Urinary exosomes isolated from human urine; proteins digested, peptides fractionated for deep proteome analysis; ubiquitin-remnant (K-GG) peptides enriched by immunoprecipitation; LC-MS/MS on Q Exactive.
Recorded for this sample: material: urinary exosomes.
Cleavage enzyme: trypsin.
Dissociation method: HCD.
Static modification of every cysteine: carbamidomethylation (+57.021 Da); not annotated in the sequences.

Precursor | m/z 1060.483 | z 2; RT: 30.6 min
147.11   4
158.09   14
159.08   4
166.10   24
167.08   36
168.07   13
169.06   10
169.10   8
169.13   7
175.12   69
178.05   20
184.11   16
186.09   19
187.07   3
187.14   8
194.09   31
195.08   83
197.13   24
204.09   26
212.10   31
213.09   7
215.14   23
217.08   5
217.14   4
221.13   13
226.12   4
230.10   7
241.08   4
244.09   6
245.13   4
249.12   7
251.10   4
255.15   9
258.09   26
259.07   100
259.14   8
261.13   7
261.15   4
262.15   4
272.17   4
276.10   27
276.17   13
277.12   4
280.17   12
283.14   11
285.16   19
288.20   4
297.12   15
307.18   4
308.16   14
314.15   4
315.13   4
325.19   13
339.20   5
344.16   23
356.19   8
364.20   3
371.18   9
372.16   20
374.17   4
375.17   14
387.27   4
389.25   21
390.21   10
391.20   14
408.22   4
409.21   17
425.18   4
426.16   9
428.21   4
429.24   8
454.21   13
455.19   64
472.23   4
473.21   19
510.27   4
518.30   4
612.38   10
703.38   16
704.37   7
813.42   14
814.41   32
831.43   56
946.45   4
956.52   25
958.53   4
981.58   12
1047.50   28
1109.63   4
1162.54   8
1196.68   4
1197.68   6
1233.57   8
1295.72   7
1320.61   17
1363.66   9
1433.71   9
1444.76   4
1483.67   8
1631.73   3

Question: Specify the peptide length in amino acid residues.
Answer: A total of 18 residues.

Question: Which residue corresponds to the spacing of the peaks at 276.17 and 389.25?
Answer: A gap of 113.08 fits leucine or isoleucine (L/I), residue mass 113.08.

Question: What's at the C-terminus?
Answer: Arginine, written R.

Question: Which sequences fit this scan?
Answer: QM[Oxidation]LTFYSADTDQGQELTR (99%)

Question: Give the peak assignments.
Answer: {"y1-NH3": 158.09, "y1": 175.12, "b2-CH4SO": 212.10, "b2-H2O": 258.09, "b2-NH3": 259.07, "y2-NH3": 259.14, "b2": 276.10, "y2": 276.17, "int GQE-H2O": 297.12, "int QGQ": 314.15, "int GQE": 315.13, "b3-CH4SO": 325.19, "b3-H2O": 371.18, "b3-NH3": 372.16, "y3": 389.25, "b4-H2O": 472.23, "b4-NH3": 473.21, "y4": 518.30, "y6": 703.38, "y7-H2O": 813.42, "y7-NH3": 814.41, "y7": 831.43, "y8": 946.45, "y9": 1047.50, "y10": 1162.54, "y11": 1233.57, "y12": 1320.61, "y13": 1483.67}